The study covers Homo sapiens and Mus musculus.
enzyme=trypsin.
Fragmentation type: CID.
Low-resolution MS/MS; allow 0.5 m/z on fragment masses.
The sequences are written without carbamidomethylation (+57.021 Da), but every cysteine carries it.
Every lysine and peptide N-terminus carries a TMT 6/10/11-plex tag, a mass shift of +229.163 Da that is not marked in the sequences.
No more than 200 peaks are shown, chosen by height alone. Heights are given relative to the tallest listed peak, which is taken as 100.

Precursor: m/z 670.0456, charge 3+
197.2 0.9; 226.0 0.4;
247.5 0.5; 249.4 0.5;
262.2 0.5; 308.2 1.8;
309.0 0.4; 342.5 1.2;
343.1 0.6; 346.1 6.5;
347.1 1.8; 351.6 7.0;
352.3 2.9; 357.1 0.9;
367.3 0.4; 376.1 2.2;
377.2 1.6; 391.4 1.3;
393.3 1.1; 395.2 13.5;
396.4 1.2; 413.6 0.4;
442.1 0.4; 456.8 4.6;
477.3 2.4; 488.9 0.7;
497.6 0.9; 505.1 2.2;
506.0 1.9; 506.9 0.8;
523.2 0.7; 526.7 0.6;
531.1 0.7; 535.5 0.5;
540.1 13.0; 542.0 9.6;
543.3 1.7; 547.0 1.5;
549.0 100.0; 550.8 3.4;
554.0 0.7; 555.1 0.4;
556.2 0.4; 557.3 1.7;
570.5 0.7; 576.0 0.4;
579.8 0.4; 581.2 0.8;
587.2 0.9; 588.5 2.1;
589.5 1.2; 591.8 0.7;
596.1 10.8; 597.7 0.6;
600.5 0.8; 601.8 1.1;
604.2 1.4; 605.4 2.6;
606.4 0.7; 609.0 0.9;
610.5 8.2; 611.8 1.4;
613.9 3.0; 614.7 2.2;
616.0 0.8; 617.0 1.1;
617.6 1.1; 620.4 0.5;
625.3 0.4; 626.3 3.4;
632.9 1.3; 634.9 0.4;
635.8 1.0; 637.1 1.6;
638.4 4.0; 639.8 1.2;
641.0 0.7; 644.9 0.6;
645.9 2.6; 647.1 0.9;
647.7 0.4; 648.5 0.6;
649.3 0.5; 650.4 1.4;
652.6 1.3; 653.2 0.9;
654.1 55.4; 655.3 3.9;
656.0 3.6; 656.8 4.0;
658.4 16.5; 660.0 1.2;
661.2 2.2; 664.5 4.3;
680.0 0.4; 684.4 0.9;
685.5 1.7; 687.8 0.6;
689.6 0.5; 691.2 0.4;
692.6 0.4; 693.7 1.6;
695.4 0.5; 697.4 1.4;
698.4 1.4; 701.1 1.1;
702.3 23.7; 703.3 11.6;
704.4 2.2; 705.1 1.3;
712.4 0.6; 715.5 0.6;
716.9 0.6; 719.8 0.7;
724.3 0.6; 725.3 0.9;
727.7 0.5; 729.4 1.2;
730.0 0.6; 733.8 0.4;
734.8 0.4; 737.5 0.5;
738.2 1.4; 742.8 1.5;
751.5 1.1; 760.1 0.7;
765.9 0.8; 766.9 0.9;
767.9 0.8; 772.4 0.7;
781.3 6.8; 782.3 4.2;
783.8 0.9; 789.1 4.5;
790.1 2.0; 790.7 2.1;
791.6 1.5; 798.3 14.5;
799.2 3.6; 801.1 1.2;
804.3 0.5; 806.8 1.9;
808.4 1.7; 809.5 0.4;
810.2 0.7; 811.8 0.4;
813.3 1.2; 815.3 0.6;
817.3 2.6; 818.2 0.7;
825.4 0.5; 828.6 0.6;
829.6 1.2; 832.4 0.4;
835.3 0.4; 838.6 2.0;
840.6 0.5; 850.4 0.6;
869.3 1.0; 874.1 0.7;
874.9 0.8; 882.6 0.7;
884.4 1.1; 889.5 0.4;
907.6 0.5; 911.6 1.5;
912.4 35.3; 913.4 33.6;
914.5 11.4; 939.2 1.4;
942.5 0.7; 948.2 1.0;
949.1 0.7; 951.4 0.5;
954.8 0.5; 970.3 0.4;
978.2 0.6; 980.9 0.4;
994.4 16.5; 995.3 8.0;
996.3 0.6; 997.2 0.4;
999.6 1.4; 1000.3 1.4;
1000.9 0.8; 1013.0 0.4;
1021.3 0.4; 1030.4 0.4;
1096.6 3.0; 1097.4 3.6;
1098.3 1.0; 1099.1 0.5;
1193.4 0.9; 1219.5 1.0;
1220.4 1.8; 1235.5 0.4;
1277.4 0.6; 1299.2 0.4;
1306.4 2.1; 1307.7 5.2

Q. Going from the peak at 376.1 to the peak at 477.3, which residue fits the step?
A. The spacing comes out at 101.2. That corresponds to threonine (T), residue mass 101.0.

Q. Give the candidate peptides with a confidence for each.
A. SYTSLMPPLSPQTK
Confidence: 0.99
Lower-ranked matches: none close

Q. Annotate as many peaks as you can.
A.
y4²⁺	351.6
y1	376.1
y5²⁺	395.2
y2	477.3
b7²⁺	505.1
y8-H2O²⁺ or y8-NH3²⁺	540.1
y8²⁺	549.0
b9²⁺	610.5
b10²⁺	654.1
y4	702.3
y4 13C	703.3
b5	781.3
b5 13C	782.3
b6	912.4
y8	1096.6
b10	1306.4

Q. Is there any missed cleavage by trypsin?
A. Count: 0.

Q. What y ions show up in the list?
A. y1, y2, y4, y5 and y8.

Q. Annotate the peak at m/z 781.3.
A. The ion b5 accounts for m/z 781.3: the first 5 residues (SYTSL), charge 1+.

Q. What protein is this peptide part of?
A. Ras association (RalGDS/AF-6) and pleckstrin homology domains 1 (Raph1, F2Z3U3, Mus musculus), residues 602 to 615.